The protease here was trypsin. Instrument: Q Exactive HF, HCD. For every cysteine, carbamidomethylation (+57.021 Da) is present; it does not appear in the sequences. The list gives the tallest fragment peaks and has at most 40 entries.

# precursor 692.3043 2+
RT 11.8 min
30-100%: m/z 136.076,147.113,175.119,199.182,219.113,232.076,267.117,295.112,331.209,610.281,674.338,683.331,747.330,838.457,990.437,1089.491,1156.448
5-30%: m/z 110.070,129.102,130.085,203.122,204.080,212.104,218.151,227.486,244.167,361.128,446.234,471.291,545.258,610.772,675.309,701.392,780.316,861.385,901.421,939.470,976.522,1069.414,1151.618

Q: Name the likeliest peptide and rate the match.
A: YMVENHGENYK (confidence 99%)

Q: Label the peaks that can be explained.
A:
H immonium	110.070
y1-H2O	129.102
y1-NH3	130.085
Y immonium	136.076
y1	147.113
a2	267.117
b2	295.112
y9++	545.258
y5	610.281
y10++	610.772
y6	747.330
y7	861.385
y8	990.437
y9	1089.491